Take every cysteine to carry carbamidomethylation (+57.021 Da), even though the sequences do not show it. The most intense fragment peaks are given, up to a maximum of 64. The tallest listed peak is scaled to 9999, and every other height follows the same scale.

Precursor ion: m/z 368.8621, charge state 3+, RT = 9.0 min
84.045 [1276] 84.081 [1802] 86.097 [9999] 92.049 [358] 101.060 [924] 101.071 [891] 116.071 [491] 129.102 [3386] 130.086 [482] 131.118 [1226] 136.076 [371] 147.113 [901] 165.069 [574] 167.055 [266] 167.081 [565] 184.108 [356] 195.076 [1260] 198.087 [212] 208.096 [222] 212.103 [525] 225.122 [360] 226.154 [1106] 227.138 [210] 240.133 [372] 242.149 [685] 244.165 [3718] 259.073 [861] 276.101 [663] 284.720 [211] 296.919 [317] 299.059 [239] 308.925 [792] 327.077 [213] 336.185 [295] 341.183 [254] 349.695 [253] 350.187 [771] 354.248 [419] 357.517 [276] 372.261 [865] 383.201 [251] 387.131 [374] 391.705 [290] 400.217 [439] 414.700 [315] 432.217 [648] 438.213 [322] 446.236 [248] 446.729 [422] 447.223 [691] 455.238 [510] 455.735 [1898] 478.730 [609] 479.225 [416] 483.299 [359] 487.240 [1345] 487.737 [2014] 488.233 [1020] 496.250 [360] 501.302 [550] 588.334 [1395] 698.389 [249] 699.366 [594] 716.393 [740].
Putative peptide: LQM[Oxidation]QSEKPK (almost certain)
PTMs: oxidation on M3
Calculated mass: 1103.5645 Da
Mass error: -0.0 ppm
Matched intensity: 65%
Order not shown by the fragments: none
Fragment matches:
84.045 [1276](Imm-E-H2O) 84.081 [1802](Imm-K-NH3) 86.097 [9999](Imm-L/I) 92.049 [358](unassigned) 101.060 [924](unassigned) 101.071 [891](Imm-Q) 116.071 [491](unassigned) 129.102 [3386](y1-H2O) 130.086 [482](y1-NH3) 131.118 [1226](unassigned) 136.076 [371](unassigned) 147.113 [901](y1) 165.069 [574](unassigned) 167.055 [266](unassigned) 167.081 [565](unassigned) 184.108 [356](unassigned) 195.076 [1260](unassigned) 198.087 [212](unassigned) 208.096 [222](unassigned) 212.103 [525](unassigned) 225.122 [360](b2-NH3) 226.154 [1106](y2-H2O) 227.138 [210](y2-NH3) 240.133 [372](unassigned) 242.149 [685](b2) 244.165 [3718](y2) 259.073 [861](unassigned) 276.101 [663](int QM[Oxidation]) 284.720 [211](unassigned) 296.919 [317](unassigned) 299.059 [239](unassigned) 308.925 [792](unassigned) 327.077 [213](unassigned) 336.185 [295](unassigned) 341.183 [254](unassigned) 349.695 [253](y6-H2O++) 350.187 [771](y6-NH3++) 354.248 [419](y3-H2O) 357.517 [276](unassigned) 372.261 [865](y3) 383.201 [251](unassigned) 387.131 [374](unassigned) 391.705 [290](unassigned) 400.217 [439](y7-CH4SO++) 414.700 [315](unassigned) 432.217 [648](y7++) 438.213 [322](unassigned) 446.236 [248](unassigned) 446.729 [422](unassigned) 447.223 [691](unassigned) 455.238 [510](unassigned) 455.735 [1898](unassigned) 478.730 [609](unassigned) 479.225 [416](unassigned) 483.299 [359](unassigned) 487.240 [1345](y8-H2O++) 487.737 [2014](y8-NH3++) 488.233 [1020](unassigned) 496.250 [360](y8++) 501.302 [550](y4) 588.334 [1395](y5) 698.389 [249](unassigned) 699.366 [594](y6-NH3) 716.393 [740](y6).

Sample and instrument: Metaproteomics of free-living bacterioplankton (0.2–3 µm) during a North Sea spring phytoplankton bloom, sampled at 7 am and 9 pm on three consecutive days to resolve semi-diurnal changes, plus single morning samples six days before and four days after to capture longer-term changes. Each filter was analysed in replicate by gel fractionation LC-MS/MS. Sample conditions: organism: bacterioplankton community (unclassified bacteria); material: seawater, 0.2-3 µm filter fraction (free-living bacteria); setting: coastal North Sea, 1 m depth, spring phytoplankton bloom; time: sampling day 7; time of day: 9 pm (late); fraction: gel slice 20. The sample was digested using trypsin. The peptide ions were fragmented by HCD; the mass spectrometer was Q Exactive.